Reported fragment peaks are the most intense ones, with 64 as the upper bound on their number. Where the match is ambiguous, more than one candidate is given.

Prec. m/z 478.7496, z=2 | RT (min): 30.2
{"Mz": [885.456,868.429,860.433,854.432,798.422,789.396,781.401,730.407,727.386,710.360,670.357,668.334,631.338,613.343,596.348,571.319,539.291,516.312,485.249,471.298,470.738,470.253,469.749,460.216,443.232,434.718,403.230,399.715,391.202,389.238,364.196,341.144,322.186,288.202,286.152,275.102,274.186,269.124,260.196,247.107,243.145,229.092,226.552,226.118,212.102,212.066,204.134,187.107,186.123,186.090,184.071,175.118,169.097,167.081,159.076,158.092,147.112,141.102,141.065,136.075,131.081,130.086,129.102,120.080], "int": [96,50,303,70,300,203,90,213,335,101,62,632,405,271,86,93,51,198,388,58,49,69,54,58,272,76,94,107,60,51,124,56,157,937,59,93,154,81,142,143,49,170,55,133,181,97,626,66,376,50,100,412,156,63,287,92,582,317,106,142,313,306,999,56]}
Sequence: ASANKYFR
How sure: 99%
Molecular formula: C43H65N13O12
Theoretical neutral mass: 955.4876 Da
Error: -3.0 ppm
Protein match: Uncharacterized protein (Ferpe_1999, H9UEV4)
Residues: 472-479
Observed mass: 955.485 Da
Order taken from the database: none
Peak annotations:
120.080: F immonium
131.081: a2
136.075: Y immonium
141.065: b2-H2O
158.092: y1-NH3
159.076: b2
175.118: y1
212.102: b3-H2O
322.186: y2
364.196: y5++
391.202: y6-NH3++
399.715: y6++
434.718: y7-NH3++
443.232: y7++
469.749: precursor-H2O++
485.249: y3
613.343: y4
710.360: y5-NH3
727.386: y5
781.401: y6-NH3
798.422: y6
868.429: y7-NH3
885.456: y7

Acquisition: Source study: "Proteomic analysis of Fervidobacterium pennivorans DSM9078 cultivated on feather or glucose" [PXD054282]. This one is from Fervidobacterium pennivorans DSM 9078. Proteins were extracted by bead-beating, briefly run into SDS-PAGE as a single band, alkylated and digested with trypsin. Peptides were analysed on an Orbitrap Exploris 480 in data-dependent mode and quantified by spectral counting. The digest was prepared with trypsin. Spectrometer: Orbitrap Exploris 480.